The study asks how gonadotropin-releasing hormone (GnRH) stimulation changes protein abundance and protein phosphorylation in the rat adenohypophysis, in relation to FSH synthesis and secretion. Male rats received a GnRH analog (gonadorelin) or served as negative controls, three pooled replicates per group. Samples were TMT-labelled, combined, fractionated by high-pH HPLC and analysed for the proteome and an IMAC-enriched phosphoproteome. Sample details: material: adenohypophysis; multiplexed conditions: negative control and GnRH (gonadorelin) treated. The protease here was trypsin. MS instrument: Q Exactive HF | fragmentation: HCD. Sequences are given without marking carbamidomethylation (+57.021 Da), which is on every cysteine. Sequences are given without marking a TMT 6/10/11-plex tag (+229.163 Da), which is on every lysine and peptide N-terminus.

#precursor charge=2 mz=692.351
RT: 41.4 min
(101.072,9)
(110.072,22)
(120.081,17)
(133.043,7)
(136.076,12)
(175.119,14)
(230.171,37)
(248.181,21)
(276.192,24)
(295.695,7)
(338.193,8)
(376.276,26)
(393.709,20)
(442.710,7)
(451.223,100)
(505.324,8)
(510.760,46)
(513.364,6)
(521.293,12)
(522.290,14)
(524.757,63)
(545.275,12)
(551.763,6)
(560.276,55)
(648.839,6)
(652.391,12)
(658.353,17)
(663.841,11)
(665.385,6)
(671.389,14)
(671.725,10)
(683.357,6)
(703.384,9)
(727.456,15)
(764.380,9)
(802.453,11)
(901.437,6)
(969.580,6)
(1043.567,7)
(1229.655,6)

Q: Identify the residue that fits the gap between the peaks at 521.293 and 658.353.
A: Gap 137.060: histidine (H), residue mass 137.059.

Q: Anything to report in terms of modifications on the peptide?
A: No modification to report.

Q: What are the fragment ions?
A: b2 +YQ = 521.293; b3 +H = 658.353; b4^2 +Q = 393.709; b5 +D = 901.437; b5^2 = 451.223; b6^2 +F = 524.757; b7^2 +A = 560.276; b5-NH3^2 = 442.710; b7-NH3^2 = 551.763; imm. Q = 101.072; imm. H = 110.072; imm. F = 120.081; imm. Y = 136.076; whole tag = 230.171

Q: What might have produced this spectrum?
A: YQHQDFAVF, fairly confident

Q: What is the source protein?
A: Quinone oxidoreductase-like protein 2 (B0BNC9), residues 292 to 300 (not unique: other genes encoding it, 1).

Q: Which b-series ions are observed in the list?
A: b2, b3, b4, b5, b6 and b7.

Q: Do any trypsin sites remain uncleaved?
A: None.

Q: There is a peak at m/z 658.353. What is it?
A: That peak, m/z 658.353, is b3: the first 3 residues (YQH), charge 1+.